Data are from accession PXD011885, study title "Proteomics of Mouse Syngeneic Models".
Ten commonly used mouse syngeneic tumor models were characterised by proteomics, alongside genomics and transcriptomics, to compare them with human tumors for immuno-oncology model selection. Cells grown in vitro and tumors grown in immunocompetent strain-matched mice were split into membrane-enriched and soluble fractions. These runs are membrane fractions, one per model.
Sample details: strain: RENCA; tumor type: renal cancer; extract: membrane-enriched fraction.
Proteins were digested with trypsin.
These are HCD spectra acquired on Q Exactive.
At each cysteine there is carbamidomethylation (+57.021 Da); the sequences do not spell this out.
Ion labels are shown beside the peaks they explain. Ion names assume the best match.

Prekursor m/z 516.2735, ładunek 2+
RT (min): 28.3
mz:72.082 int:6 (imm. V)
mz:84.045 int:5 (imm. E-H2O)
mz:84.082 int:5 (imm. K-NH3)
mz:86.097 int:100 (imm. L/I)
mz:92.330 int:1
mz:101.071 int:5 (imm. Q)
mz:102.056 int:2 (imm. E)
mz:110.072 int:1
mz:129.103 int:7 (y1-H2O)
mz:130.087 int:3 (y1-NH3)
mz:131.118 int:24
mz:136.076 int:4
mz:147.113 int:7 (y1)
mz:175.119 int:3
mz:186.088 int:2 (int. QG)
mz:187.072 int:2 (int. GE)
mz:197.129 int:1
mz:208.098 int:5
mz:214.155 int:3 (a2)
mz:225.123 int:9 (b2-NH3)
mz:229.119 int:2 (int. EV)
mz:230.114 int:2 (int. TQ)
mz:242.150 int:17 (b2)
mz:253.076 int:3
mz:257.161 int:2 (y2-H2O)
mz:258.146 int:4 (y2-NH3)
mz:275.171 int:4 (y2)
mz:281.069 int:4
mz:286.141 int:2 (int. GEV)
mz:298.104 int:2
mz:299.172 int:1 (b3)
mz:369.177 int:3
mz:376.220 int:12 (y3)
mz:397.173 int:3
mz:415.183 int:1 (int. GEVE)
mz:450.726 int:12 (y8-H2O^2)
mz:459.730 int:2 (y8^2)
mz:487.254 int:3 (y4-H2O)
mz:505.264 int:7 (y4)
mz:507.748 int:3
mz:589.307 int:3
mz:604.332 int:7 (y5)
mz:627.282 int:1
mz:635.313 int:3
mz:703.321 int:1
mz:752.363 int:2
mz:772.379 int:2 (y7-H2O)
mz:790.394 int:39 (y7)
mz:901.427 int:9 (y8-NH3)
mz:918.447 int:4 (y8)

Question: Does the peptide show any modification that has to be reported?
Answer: No modification to report.

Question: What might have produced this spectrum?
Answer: IQGEVETQK, high, 99%